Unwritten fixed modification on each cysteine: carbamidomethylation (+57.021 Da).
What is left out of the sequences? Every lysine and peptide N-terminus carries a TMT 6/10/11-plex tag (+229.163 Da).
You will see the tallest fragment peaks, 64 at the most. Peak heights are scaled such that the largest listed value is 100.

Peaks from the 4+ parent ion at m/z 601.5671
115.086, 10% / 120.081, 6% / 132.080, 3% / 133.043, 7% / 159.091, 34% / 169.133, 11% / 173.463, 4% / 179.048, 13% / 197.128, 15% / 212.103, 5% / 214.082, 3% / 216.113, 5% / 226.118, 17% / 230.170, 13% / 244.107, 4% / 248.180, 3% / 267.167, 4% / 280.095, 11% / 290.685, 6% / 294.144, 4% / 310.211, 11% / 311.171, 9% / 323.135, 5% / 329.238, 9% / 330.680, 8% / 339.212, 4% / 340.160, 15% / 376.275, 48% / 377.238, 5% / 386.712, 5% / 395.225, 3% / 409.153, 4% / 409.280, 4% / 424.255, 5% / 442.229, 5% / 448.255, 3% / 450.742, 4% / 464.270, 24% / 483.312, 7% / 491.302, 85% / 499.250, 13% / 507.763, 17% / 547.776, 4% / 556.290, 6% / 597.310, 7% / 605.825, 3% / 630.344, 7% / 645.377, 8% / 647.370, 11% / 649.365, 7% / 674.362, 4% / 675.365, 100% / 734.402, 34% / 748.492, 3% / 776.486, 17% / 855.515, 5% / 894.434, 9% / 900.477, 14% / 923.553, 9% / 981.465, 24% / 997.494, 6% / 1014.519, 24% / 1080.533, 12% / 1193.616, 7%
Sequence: FSPNPQNPVIVSCGWDK (99%)
Modified residues: only the fixed ones
Elemental formula: C103[13C]8H169N25[15N]2O30S
Calculated monoisotopic mass: 2402.2458 Da
Mass error: -2.7 ppm
Intensity explained: 74%
Order not shown by the fragments: P3-N4, P5-Q6, P8-V9, G14-W15
What each peak is: b4 at 675.365, y2 at 491.302, y1 at 376.275, y4 at 734.402, W immonium at 159.091, b2 at 464.270, b7 at 1014.519, y6 at 981.465, internal-PQ at 226.118, internal-NPQ at 340.160, internal-PV at 197.128, b6 at 900.477, intact tag at 230.170, y7 at 1080.533, a4 at 647.370, internal-PVI at 310.211, internal-PV-28 at 169.133, internal-NPV at 311.171, y5 at 894.434, y3-17^2 at 330.680, y8^2 at 597.310, C(cam) immonium at 133.043, internal-PQNPVI at 649.365, y8 at 1193.616, F immonium at 120.081, b7-17 at 997.494, internal-PN at 212.103, internal-NPVI at 424.255, b1 at 377.238, internal-GW-28 at 216.113, internal-GW at 244.107, internal-PVIV at 409.280

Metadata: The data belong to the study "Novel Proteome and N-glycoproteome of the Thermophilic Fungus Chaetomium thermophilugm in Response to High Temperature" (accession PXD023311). The sample material stems from Thermochaetoides thermophila. Conditions of this sample: strain: CGMCC 3.17990; material: mycelium; medium: CCM medium; time: 3 days growth; temperature: 30, 50 and 55 °C mixed in one TMT set; fraction: 15. Cleavage enzyme: trypsin. Instrument and fragmentation method: Q Exactive Plus, HCD.